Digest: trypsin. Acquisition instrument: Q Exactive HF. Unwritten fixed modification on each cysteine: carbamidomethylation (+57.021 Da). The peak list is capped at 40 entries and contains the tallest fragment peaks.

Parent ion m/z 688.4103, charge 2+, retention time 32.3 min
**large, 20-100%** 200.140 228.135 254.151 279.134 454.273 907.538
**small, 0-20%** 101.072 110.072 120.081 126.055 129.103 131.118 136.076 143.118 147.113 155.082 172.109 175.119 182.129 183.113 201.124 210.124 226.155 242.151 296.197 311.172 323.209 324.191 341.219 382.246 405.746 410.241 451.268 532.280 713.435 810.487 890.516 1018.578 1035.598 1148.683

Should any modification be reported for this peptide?
Nope.

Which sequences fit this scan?
QVIQPPPIVQTR
Posterior probability: 99%

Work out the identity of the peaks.
101.072 (a1); 175.119 (y1); 200.140 (a2); 210.124 (b2-H2O); 228.135 (b2); 242.151 (internal-IQ); 323.209 (b3-H2O); 324.191 (b3-NH3); 341.219 (b3); 405.746 (y7++); 451.268 (b4-H2O); 454.273 (y8++); 713.435 (y6); 810.487 (y7); 890.516 (y8-NH3); 907.538 (y8); 1018.578 (y9-NH3); 1035.598 (y9); 1148.683 (y10)

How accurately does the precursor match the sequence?
With a calculated m/z of 688.4064, the error comes to +5.6 ppm.